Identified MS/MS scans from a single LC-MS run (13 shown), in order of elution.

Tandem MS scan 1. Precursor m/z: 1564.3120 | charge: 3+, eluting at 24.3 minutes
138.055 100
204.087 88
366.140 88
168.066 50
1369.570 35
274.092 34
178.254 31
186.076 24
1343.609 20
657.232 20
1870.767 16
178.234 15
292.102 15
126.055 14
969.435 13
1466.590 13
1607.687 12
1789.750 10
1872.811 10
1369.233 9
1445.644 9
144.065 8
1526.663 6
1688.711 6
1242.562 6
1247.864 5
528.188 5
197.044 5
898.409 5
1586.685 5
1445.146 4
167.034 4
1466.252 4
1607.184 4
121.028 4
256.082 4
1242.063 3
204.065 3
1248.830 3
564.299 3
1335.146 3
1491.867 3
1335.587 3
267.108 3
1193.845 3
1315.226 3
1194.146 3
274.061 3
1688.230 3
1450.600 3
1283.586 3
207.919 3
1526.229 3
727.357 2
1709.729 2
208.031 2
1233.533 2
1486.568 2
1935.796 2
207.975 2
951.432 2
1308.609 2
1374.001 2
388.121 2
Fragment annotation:
* 564.299 = y5
* 727.357 = y6 +Y
* 898.409 = b7
* 969.435 = b8 +A
* 1308.609 = b11 +PEL
* 951.432 = b8-H2O
* 138.055 = oxonium HexNAc fragment
* 144.065 = oxonium HexNAc fragment
* 168.066 = oxonium HexNAc-2H2O
* 186.076 = oxonium HexNAc-H2O
* 204.087 = oxonium HexNAc
* 274.092 = oxonium NeuAc-H2O
* 292.102 = oxonium NeuAc
* 366.140 = oxonium HexHexNAc
* 528.188 = oxonium Hex2HexNAc
* 657.232 = oxonium HexHexNAcNeuAc
* 1242.063 = Y0^2
* 1343.609 = Y1^2
* 1445.146 = Y2^2
* 1607.184 = Y4^2
* 1688.230 = Y5^2
* 267.108 = int. EH
* 1242.562 = Y0^2 isotope
* 1445.644 = Y2^2 isotope
* 1607.687 = Y4^2 isotope
Sequences that fit: {"KEHETC[+57.0215]LAPELYNGNYSTTQK carrying about 2206 Da of N-glycan of unsettled composition, taking the precursor as the M+2 isotope peak": 0.90}

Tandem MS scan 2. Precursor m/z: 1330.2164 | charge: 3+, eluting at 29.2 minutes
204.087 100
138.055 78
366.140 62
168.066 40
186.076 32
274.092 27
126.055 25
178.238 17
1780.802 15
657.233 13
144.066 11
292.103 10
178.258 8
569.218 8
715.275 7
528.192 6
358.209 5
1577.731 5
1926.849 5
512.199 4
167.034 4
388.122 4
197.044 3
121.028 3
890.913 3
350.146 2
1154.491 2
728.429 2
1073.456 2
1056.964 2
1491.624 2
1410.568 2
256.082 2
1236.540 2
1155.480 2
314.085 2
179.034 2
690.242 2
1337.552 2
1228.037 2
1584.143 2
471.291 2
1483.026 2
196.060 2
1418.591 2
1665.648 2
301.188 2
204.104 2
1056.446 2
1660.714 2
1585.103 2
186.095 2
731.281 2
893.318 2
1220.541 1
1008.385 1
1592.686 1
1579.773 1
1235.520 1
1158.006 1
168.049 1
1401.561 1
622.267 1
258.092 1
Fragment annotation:
* 301.188 = y3 +PGK
* 358.209 = y4 +G
* 471.291 = y5 +I
* 728.429 = y8 +GTV
* 1008.385 = b9
* 1220.541 = b11 +VI
* 138.055 = oxonium HexNAc fragment
* 144.066 = oxonium HexNAc fragment
* 168.066 = oxonium HexNAc-2H2O
* 186.076 = oxonium HexNAc-H2O
* 204.087 = oxonium HexNAc
* 274.092 = oxonium NeuAc-H2O
* 292.103 = oxonium NeuAc
* 366.140 = oxonium HexHexNAc
* 512.199 = oxonium HexHexNAcFuc
* 528.192 = oxonium Hex2HexNAc
* 657.233 = oxonium HexHexNAcNeuAc
* 890.913 = Y1^2
* 1154.491 = Y4^2
* 1235.520 = Y5^2
* 1577.731 = Y0
* 1780.802 = Y1
* 1926.849 = Y1+Fuc
Sequences that fit: {"MEAC[+57.0215]MLNGTVIGPGK, glycosylated (about 2409 Da of glycan, composition uncertain), taking the precursor as the M+2 isotope peak": 0.90}

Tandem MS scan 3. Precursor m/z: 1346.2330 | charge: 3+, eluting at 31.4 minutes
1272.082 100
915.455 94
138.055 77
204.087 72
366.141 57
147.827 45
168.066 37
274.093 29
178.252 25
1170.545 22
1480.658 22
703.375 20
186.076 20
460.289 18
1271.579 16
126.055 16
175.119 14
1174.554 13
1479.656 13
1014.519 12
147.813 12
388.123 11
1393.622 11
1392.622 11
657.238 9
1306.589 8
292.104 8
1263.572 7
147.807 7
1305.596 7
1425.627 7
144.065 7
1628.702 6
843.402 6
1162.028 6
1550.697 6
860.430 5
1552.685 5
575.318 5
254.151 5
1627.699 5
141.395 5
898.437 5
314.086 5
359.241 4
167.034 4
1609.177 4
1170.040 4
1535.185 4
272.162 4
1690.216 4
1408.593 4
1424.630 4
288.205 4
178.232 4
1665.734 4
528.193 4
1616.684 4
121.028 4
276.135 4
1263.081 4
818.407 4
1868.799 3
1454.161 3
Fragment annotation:
* 175.119 = y1 +R
* 288.205 = y2 +I
* 359.241 = y3 +A
* 460.289 = y4 +T
* 575.318 = y5 +D
* 703.375 = y6 +Q
* 818.407 = y7 +D
* 915.455 = y8 +P
* 1014.519 = y9 +V
* 1174.554 = y10 +C[+57.0215]
* 1305.596 = y11 +M
* 1392.622 = y12 +S
* 1479.656 = y13 +S
* 1550.697 = y14 +A
* 272.162 = b3 +GLT
* 860.430 = b8
* 1424.630 = b13
* 898.437 = y8-NH3
* 254.151 = b3-H2O
* 843.402 = b8-NH3
* 138.055 = oxonium HexNAc fragment
* 144.065 = oxonium HexNAc fragment
* 168.066 = oxonium HexNAc-2H2O
* 186.076 = oxonium HexNAc-H2O
* 204.087 = oxonium HexNAc
* 366.141 = oxonium HexHexNAc
* 528.193 = oxonium Hex2HexNAc
* 1170.040 = Y0^2
* 1271.579 = Y1^2
* 1454.161 = Y3^2
* 1535.185 = Y4^2
* 276.135 = int. FQ
* 1306.589 = y11 isotope
* 1393.622 = y12 isotope
* 1425.627 = b13 isotope
* 1480.658 = y13 isotope
Sequences that fit: {"GLTFQQNASSMC[+57.0215]VPDQDTAIR with an N-glycan of about 1696 Da, composition not settled, taking the precursor as the M+2 isotope peak": 0.90}

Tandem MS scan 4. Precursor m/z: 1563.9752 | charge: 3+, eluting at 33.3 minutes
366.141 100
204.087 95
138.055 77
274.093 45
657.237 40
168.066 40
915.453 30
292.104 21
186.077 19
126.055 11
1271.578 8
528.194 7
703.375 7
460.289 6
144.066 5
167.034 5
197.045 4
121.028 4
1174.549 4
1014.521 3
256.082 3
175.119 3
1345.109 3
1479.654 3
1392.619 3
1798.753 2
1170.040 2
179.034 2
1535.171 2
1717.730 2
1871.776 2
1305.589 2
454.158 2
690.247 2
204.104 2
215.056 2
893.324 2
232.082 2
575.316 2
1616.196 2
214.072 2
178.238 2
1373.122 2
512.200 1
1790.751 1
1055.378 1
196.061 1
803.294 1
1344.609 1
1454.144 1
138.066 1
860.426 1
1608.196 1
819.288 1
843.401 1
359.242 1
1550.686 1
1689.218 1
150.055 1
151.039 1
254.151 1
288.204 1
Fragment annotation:
* 175.119 = y1 +R
* 288.204 = y2 +I
* 359.242 = y3 +A
* 460.289 = y4 +T
* 575.316 = y5 +D
* 703.375 = y6 +Q
* 915.453 = y8 +PD
* 1014.521 = y9 +V
* 1174.549 = y10 +C[+57.0215]
* 1305.589 = y11 +M
* 1392.619 = y12 +S
* 1479.654 = y13 +S
* 1550.686 = y14 +A
* 860.426 = b8
* 254.151 = b3-H2O
* 843.401 = b8-NH3
* 138.055 = oxonium HexNAc fragment
* 144.066 = oxonium HexNAc fragment
* 168.066 = oxonium HexNAc-2H2O
* 186.077 = oxonium HexNAc-H2O
* 204.087 = oxonium HexNAc
* 274.093 = oxonium NeuAc-H2O
* 292.104 = oxonium NeuAc
* 366.141 = oxonium HexHexNAc
* 512.200 = oxonium HexHexNAcFuc
* 528.194 = oxonium Hex2HexNAc
* 657.237 = oxonium HexHexNAcNeuAc
* 1170.040 = Y0^2
* 1271.578 = Y1^2
* 1344.609 = Y1+Fuc^2
* 1373.122 = Y2^2
* 1454.144 = Y3^2
* 1535.171 = Y4^2
* 1616.196 = Y5^2
* 1345.109 = Y1+Fuc^2 isotope
Sequences that fit: {"GLTFQQN[+2350.8304]ASSMC[+57.0215]VPDQDTAIR": 0.90}
Explained intensity: 89%; Cleavages seen: 13 of 20

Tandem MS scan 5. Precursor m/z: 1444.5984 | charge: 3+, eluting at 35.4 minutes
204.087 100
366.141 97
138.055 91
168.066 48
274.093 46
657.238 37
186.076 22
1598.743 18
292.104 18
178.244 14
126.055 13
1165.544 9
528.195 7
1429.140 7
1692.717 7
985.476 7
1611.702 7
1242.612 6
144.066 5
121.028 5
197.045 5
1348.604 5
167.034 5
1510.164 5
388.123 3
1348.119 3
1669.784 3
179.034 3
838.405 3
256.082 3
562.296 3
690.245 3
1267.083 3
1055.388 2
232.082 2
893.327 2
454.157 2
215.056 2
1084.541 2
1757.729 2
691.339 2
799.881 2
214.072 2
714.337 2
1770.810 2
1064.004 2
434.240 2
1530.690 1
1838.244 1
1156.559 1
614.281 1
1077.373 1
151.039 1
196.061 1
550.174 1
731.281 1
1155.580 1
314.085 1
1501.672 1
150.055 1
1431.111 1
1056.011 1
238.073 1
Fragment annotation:
* 434.240 = y4
* 562.296 = y5 +Q
* 691.339 = y6 +E
* 838.405 = y7 +F
* 985.476 = y8 +F
* 1084.541 = y9 +V
* 1155.580 = y10 +A
* 1242.612 = y11 +S
* 1598.743 = y15
* 799.881 = y15^2
* 1669.784 = y16 +A
* 138.055 = oxonium HexNAc fragment
* 144.066 = oxonium HexNAc fragment
* 168.066 = oxonium HexNAc-2H2O
* 186.076 = oxonium HexNAc-H2O
* 204.087 = oxonium HexNAc
* 274.093 = oxonium NeuAc-H2O
* 292.104 = oxonium NeuAc
* 366.141 = oxonium HexHexNAc
* 528.195 = oxonium Hex2HexNAc
* 657.238 = oxonium HexHexNAcNeuAc
* 1064.004 = Y0^2
* 1165.544 = Y1^2
* 1267.083 = Y2^2
* 1348.119 = Y3^2
* 1429.140 = Y4^2
* 1510.164 = Y5^2
Sequences that fit: {"EN[+2204.7724]LTAPGSDSAVFFEQGTTR": 0.90}
Explained intensity: 83%; Cleavages seen: 10 of 19; Protein: Ceruloplasmin (CP, P00450)

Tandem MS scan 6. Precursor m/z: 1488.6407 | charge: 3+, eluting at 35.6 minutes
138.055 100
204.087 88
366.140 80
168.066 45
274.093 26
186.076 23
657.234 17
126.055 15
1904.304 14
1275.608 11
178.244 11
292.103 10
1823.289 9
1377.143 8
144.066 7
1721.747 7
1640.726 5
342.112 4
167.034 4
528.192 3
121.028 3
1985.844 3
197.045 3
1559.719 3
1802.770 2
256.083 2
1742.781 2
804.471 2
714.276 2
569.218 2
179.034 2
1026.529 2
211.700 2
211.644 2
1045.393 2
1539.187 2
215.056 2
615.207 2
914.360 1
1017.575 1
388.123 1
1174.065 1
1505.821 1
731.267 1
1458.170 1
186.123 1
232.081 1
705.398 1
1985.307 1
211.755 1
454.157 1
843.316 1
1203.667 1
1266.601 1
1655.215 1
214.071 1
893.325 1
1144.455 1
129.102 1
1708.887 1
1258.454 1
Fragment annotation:
* 342.112 = y2 +C[+57.0215]Y
* 615.207 = y5 +DGT
* 714.276 = y6 +V
* 843.316 = y7 +E
* 914.360 = y8 +A
* 1045.393 = y9 +M
* 1144.455 = y10 +V
* 705.398 = b7
* 804.471 = b8 +V
* 1017.575 = b10 +NV
* 1203.667 = b12 +SV
* 138.055 = oxonium HexNAc fragment
* 144.066 = oxonium HexNAc fragment
* 168.066 = oxonium HexNAc-2H2O
* 186.076 = oxonium HexNAc-H2O
* 204.087 = oxonium HexNAc
* 274.093 = oxonium NeuAc-H2O
* 292.103 = oxonium NeuAc
* 366.140 = oxonium HexHexNAc
* 528.192 = oxonium Hex2HexNAc
* 657.234 = oxonium HexHexNAcNeuAc
* 1174.065 = Y0^2
* 1275.608 = Y1^2
* 1377.143 = Y2^2
* 1458.170 = Y3^2
* 1539.187 = Y4^2
* 186.123 = int. GK
Sequences that fit: {"LAGKPTHVN[+2116.7564]VSVVMAEVDGTC[+57.0215]Y": 0.90}
Explained intensity: 80%; Cleavages seen: 10 of 21; Protein: Isoform 1 of Immunoglobulin heavy constant alpha 1 (IGHA1, P01876-1)

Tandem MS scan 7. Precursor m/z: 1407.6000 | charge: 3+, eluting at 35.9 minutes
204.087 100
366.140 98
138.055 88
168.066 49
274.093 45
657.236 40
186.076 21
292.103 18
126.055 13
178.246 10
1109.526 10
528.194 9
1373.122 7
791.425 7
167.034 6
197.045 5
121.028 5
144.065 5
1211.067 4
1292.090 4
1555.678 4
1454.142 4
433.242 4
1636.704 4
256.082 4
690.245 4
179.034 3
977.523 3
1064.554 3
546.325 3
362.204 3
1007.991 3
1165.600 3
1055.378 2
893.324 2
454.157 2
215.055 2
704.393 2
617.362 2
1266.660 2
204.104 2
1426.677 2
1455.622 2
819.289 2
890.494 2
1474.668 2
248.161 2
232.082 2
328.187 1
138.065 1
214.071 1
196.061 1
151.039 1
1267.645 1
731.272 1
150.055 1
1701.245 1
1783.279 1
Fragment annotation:
* 248.161 = y2 +TK
* 362.204 = y3 +N
* 433.242 = y4 +A
* 546.325 = y5 +L
* 617.362 = y6 +A
* 704.393 = y7 +S
* 791.425 = y8 +S
* 890.494 = y9 +V
* 977.523 = y10 +S
* 1064.554 = y11 +S
* 1165.600 = y12 +T
* 1266.660 = y13 +T
* 1426.677 = y14 +C[+57.0215]
* 328.187 = b3 +VID
* 138.055 = oxonium HexNAc fragment
* 144.065 = oxonium HexNAc fragment
* 168.066 = oxonium HexNAc-2H2O
* 186.076 = oxonium HexNAc-H2O
* 204.087 = oxonium HexNAc
* 274.093 = oxonium NeuAc-H2O
* 292.103 = oxonium NeuAc
* 366.140 = oxonium HexHexNAc
* 528.194 = oxonium Hex2HexNAc
* 657.236 = oxonium HexHexNAcNeuAc
* 1007.991 = Y0^2
* 1109.526 = Y1^2
* 1211.067 = Y2^2
* 1292.090 = Y3^2
* 1373.122 = Y4^2
* 1454.142 = Y5^2
Sequences that fit: {"VIDFNC[+57.0215]TTSSVSSALANTK carrying about 2206 Da of N-glycan of unsettled composition": 0.90}

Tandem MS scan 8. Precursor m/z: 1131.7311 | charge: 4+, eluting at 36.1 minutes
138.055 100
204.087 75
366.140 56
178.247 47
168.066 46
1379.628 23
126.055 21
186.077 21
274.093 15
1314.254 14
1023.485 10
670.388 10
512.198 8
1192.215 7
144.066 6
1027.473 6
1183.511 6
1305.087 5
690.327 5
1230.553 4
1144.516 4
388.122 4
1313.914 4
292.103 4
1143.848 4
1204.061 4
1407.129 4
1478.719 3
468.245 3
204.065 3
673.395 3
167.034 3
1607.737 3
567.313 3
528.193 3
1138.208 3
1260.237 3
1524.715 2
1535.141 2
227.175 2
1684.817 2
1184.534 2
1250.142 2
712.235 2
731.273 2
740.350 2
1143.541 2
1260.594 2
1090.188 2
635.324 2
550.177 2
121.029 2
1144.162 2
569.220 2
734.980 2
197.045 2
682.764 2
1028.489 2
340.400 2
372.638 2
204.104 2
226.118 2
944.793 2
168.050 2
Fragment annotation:
* 635.324 = y5
* 1023.485 = y9
* 1183.511 = y10 +C[+57.0215]
* 1379.628 = y12 +PV
* 690.327 = y12^2
* 1478.719 = y13 +V
* 1607.737 = y14 +E
* 1027.473 = b9
* 138.055 = oxonium HexNAc fragment
* 144.066 = oxonium HexNAc fragment
* 168.066 = oxonium HexNAc-2H2O
* 186.077 = oxonium HexNAc-H2O
* 204.087 = oxonium HexNAc
* 366.140 = oxonium HexHexNAc
* 512.198 = oxonium HexHexNAcFuc
* 528.193 = oxonium Hex2HexNAc
* 740.350 = Y2+Fuc^4
* 1305.087 = Y1^2
* 226.118 = int. PQ
* 468.245 = int. PQLE
Sequences that fit: {"NVSC[+57.0215]PQLEVPVC[+57.0215]PSGFQLSC[+57.0215]K carrying about 2118 Da of N-glycan of unsettled composition": 0.90}

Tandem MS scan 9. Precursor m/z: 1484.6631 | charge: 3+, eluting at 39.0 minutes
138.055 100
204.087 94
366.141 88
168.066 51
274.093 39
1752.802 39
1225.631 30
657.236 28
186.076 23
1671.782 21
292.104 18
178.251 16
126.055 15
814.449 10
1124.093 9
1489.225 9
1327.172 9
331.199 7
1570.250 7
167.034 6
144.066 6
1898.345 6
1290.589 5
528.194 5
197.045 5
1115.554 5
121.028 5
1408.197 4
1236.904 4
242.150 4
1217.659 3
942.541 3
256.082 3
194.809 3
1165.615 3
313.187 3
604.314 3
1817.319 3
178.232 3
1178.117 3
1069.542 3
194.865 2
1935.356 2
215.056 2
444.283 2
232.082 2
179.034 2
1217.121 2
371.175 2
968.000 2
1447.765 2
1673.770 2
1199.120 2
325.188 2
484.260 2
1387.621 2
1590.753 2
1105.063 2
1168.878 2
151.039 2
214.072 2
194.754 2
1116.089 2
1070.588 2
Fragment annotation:
* 331.199 = y3 +PSK
* 444.283 = y4 +L
* 604.314 = y5 +C[+57.0215]
* 814.449 = y7 +PI
* 942.541 = y8 +K
* 1070.588 = y9 +Q
* 1217.659 = y10 +F
* 1447.765 = y12 +TE
* 968.000 = y16^2
* 242.150 = b2 +LQ
* 313.187 = b3 +A
* 138.055 = oxonium HexNAc fragment
* 144.066 = oxonium HexNAc fragment
* 168.066 = oxonium HexNAc-2H2O
* 186.076 = oxonium HexNAc-H2O
* 204.087 = oxonium HexNAc
* 274.093 = oxonium NeuAc-H2O
* 292.104 = oxonium NeuAc
* 366.141 = oxonium HexHexNAc
* 528.194 = oxonium Hex2HexNAc
* 657.236 = oxonium HexHexNAcNeuAc
* 1124.093 = Y0^2
* 1225.631 = Y1^2
* 1327.172 = Y2^2
* 1408.197 = Y3^2
* 1489.225 = Y4^2
* 1570.250 = Y5^2
* 325.188 = int. PLN
* 371.175 = int. PIC[+57.0215]
* 484.260 = int. PIC[+57.0215]L
Sequences that fit: {"LQAPLN[+2204.7724]YTEFQKPIC[+57.0215]LPSK": 0.90}
Explained intensity: 76%; Cleavages seen: 10 of 18; Protein: Plasma kallikrein (KLKB1, P03952)

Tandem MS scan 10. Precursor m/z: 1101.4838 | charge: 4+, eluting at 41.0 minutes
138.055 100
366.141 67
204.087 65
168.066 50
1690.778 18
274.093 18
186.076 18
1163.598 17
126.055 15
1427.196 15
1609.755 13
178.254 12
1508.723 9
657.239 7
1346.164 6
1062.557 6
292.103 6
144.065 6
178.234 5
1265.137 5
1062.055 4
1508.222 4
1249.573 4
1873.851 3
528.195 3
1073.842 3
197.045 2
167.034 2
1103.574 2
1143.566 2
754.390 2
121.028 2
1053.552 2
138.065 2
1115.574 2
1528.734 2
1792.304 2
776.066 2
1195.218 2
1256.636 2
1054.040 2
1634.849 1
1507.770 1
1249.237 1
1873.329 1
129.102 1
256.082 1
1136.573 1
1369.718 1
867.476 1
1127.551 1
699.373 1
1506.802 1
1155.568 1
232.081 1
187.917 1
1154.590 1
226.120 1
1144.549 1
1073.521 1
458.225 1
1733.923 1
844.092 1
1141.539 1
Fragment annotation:
* 754.390 = y6
* 867.476 = y7 +L
* 458.225 = b4
* 699.373 = b6 +LQ
* 1143.566 = b10
* 1256.636 = b11 +I
* 1369.718 = b12 +L
* 1506.802 = b13 +H
* 1634.849 = b14 +Q
* 1733.923 = b15 +V
* 129.102 = y1-H2O
* 1115.574 = a10
* 138.055 = oxonium HexNAc fragment
* 144.065 = oxonium HexNAc fragment
* 168.066 = oxonium HexNAc-2H2O
* 186.076 = oxonium HexNAc-H2O
* 204.087 = oxonium HexNAc
* 274.093 = oxonium NeuAc-H2O
* 292.103 = oxonium NeuAc
* 366.141 = oxonium HexHexNAc
* 528.195 = oxonium Hex2HexNAc
* 657.239 = oxonium HexHexNAcNeuAc
* 776.066 = Y1^3
* 1062.055 = Y0^2
* 1163.598 = Y1^2
* 1265.137 = Y2^2
* 1346.164 = Y3^2
* 1427.196 = Y4^2
* 1508.222 = Y5^2
* 1062.557 = Y0^2 isotope
* 1508.723 = Y5^2 isotope
Sequences that fit: {"VDKDLQSLEDILHQVEN[+2278.8092]K selected as M+1": 0.90}
Explained intensity: 79%; Cleavages seen: 8 of 17; Protein: Fibrinogen gamma chain (FGG, P02679)

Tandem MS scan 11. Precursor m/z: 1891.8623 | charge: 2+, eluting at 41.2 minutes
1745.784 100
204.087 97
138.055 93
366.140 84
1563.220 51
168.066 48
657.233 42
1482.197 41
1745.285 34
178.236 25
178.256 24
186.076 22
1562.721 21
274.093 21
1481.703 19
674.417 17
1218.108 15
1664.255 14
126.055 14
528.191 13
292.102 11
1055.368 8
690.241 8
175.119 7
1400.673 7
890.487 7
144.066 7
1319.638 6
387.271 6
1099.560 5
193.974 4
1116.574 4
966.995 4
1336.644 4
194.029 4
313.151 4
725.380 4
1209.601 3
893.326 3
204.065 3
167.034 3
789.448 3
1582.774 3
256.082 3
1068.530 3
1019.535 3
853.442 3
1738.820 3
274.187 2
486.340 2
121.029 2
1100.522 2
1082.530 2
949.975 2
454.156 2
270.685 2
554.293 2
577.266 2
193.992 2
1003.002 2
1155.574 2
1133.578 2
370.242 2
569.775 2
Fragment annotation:
* 175.119 = y1 +R
* 274.187 = y2 +V
* 387.271 = y3 +L
* 486.340 = y4 +V
* 674.417 = y6 +ST
* 789.448 = y7 +D
* 890.487 = y8 +T
* 1019.535 = y9 +E
* 1133.578 = y10 +N
* 966.995 = y17^2
* 725.380 = b7
* 853.442 = b8 +Q
* 1099.560 = b10 +FV
* 370.242 = y3-NH3
* 138.055 = oxonium HexNAc fragment
* 144.066 = oxonium HexNAc fragment
* 168.066 = oxonium HexNAc-2H2O
* 186.076 = oxonium HexNAc-H2O
* 204.087 = oxonium HexNAc
* 274.093 = oxonium NeuAc-H2O
* 292.102 = oxonium NeuAc
* 366.140 = oxonium HexHexNAc
* 528.191 = oxonium Hex2HexNAc
* 657.233 = oxonium HexHexNAcNeuAc
* 1218.108 = Y1^2
* 1319.638 = Y2^2
* 1400.673 = Y3^2
* 1481.703 = Y4^2
* 1562.721 = Y5^2
* 313.151 = int. PTN
* 554.293 = int. PTNLQ
* 1482.197 = Y4^2 isotope
* 1563.220 = Y5^2 isotope
Sequences that fit: {"LDAPTNLQFVN[+1548.5448]ETDSTVLVR selected as M+2": 0.90}
Explained intensity: 70%; Cleavages seen: 12 of 19; Protein: Fibronectin (FN1, P02751)

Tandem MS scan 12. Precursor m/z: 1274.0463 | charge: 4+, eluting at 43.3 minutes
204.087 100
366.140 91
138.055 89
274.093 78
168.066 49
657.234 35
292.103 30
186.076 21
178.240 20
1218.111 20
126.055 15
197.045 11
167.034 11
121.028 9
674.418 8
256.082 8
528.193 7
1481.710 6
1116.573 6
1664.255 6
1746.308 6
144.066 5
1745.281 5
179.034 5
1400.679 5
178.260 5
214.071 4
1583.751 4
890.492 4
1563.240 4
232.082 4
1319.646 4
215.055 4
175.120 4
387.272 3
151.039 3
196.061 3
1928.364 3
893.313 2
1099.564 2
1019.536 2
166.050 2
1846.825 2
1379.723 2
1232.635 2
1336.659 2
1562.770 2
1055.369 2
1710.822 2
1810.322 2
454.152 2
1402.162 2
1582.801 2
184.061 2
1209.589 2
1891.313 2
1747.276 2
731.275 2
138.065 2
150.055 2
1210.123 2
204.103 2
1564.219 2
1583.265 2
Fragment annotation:
* 175.120 = y1 +R
* 387.272 = y3 +LV
* 674.418 = y6 +STV
* 890.492 = y8 +TD
* 1019.536 = y9 +E
* 1232.635 = y11 +VN
* 1379.723 = y12 +F
* 1099.564 = b10
* 1116.573 = y10-NH3
* 138.055 = oxonium HexNAc fragment
* 144.066 = oxonium HexNAc fragment
* 168.066 = oxonium HexNAc-2H2O
* 186.076 = oxonium HexNAc-H2O
* 204.087 = oxonium HexNAc
* 274.093 = oxonium NeuAc-H2O
* 292.103 = oxonium NeuAc
* 366.140 = oxonium HexHexNAc
* 528.193 = oxonium Hex2HexNAc
* 657.234 = oxonium HexHexNAcNeuAc
* 1218.111 = Y1^2
* 1319.646 = Y2^2
* 1400.679 = Y3^2
* 1481.710 = Y4^2
Sequences that fit: {"LDAPTNLQFVN[+2861.0001]ETDSTVLVR": 0.90}
Explained intensity: 77%; Cleavages seen: 8 of 19; Protein: Fibronectin (FN1, P02751)

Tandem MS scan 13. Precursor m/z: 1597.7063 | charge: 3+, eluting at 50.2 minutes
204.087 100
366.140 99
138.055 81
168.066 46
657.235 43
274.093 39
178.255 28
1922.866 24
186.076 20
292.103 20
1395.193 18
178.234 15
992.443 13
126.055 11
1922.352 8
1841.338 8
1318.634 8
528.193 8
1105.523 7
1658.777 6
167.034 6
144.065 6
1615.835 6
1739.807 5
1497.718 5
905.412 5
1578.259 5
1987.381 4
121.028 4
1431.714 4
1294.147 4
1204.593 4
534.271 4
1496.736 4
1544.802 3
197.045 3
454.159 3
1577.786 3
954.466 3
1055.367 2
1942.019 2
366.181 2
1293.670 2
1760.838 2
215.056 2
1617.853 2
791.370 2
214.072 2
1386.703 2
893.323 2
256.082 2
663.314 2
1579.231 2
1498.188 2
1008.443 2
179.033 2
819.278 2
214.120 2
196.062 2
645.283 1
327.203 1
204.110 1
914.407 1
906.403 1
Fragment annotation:
* 534.271 = y4
* 663.314 = y5 +E
* 791.370 = y6 +Q
* 905.412 = y7 +N
* 992.443 = y8 +S
* 1105.523 = y9 +I
* 1204.593 = y10 +V
* 1318.634 = y11 +N
* 1431.714 = y12 +L
* 1544.802 = y13 +L
* 1615.835 = y14 +A
* 1942.019 = y17 +LNV
* 645.283 = b7
* 138.055 = oxonium HexNAc fragment
* 144.065 = oxonium HexNAc fragment
* 168.066 = oxonium HexNAc-2H2O
* 186.076 = oxonium HexNAc-H2O
* 204.087 = oxonium HexNAc
* 274.093 = oxonium NeuAc-H2O
* 292.103 = oxonium NeuAc
* 366.140 = oxonium HexHexNAc
* 528.193 = oxonium Hex2HexNAc
* 657.235 = oxonium HexHexNAcNeuAc
* 1293.670 = Y0^2
* 1395.193 = Y1^2
* 1496.736 = Y2^2
* 1658.777 = Y4^2
* 1739.807 = Y5^2
* 214.120 = int. NV
* 327.203 = int. VLN
Sequences that fit: {"GTGN[+2204.7724]DTVLNVALLNVISNQEC[+57.0215]NIK": 0.90}
Explained intensity: 77%; Cleavages seen: 12 of 23

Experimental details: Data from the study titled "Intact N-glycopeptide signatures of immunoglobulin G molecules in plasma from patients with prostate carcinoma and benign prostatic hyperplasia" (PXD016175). Species of origin: Homo sapiens. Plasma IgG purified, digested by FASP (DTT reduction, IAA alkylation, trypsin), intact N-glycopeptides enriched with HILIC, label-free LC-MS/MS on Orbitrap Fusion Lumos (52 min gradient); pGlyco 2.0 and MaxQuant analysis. Recorded for this sample: material: blood plasma, purified IgG; clinical group: prostate carcinoma; extract: HILIC N-glycopeptide enrichment. Digestion enzyme: trypsin. The instrument in this experiment was Orbitrap Fusion Lumos; ions were fragmented by HCD.